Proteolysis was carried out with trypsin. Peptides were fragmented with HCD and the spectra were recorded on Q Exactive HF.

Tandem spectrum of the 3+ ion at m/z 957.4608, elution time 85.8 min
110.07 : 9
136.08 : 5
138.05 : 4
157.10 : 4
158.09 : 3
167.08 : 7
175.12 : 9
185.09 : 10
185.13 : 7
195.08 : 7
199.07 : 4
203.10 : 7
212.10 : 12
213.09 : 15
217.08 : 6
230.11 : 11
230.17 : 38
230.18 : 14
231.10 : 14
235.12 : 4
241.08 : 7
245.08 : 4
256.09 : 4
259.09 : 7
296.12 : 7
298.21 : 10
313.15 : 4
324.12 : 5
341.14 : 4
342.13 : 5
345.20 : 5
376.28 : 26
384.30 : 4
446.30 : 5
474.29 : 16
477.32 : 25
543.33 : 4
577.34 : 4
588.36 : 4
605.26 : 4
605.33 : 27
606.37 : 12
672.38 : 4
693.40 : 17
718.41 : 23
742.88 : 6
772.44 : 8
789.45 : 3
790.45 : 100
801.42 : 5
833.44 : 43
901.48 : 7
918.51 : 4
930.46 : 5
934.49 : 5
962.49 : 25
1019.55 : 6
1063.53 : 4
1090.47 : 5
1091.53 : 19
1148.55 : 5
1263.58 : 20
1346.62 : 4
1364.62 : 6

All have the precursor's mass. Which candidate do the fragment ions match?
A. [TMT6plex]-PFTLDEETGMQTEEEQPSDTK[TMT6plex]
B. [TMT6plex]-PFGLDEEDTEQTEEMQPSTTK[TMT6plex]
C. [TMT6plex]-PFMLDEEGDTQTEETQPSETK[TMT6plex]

It is C, [TMT6plex]-PFMLDEEGDTQTEETQPSETK[TMT6plex]. b and y ions matched to peaks: 3 for A, 3 for B and 16 for C.

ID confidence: 99%
Annotated peaks: y1 376.28, y2 477.32, y3 606.37, y4 693.40, y5 790.45, y6 918.51, y7 1019.55, b2 474.29, b3 605.33, b4 718.41, b5 833.44, b6 962.49, b7 1091.53, b8 1148.55, b9 1263.58, b10 1364.62, y3-18 588.36, y5-18 772.44, y6-17 901.48, b10-18 1346.62, a2 446.30, a3 577.34, a6 934.49, a7 1063.53, int PS-28 157.10, int PS-18 167.08, int PS 185.09, int DT-18 199.07, int TE-28 203.10, int TQ-18 212.10, int TE-18 213.09, int DT 217.08, int TQ 230.11, int TE 231.10, int EE-18 241.08, int DE 245.08, int EE 259.09, int QPS 313.15, tag ion 230.17